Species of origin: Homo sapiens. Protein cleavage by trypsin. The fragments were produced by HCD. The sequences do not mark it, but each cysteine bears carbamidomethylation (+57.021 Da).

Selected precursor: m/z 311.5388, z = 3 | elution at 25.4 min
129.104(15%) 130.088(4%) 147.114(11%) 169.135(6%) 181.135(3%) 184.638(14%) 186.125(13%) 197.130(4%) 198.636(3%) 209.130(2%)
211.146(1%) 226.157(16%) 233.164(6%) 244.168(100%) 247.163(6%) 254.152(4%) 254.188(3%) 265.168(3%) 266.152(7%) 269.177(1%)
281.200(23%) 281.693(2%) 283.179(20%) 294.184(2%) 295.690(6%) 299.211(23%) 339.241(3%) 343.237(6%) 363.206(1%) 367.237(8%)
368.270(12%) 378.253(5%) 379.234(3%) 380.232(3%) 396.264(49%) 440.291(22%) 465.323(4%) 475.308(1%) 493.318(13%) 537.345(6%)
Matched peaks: 147.114 (y1) | 244.168 (y2) | 343.237 (y3) | 440.291 (y4) | 537.345 (y5) | 269.177 (y5++) | 186.125 (b2) | 299.211 (b3) | 396.264 (b4) | 198.636 (b4++) | 493.318 (b5) | 247.163 (b5++) | 295.690 (b6++) | 129.104 (y1-H2O) | 130.088 (y1-NH3) | 226.157 (y2-H2O) | 281.200 (b3-H2O) | 378.253 (b4-H2O) | 379.234 (b4-NH3) | 475.308 (b5-H2O) | 368.270 (a4) | 465.323 (a5) | 169.135 (internal PV-CO) | 197.130 (internal PV) | 211.146 (internal IP) | 294.184 (internal PPV) | 339.241 (internal KIP)
Match: GKIPPPVPK (confidence 0.99)
Modified residues: none; Formula: C45H77N11O10; Theoretical neutral mass: 931.5855 Da; Precursor error: +9.7 ppm; Bonds covered: 7 of 8; Measured neutral mass: 931.595 Da; Order taken from the database: G1-K2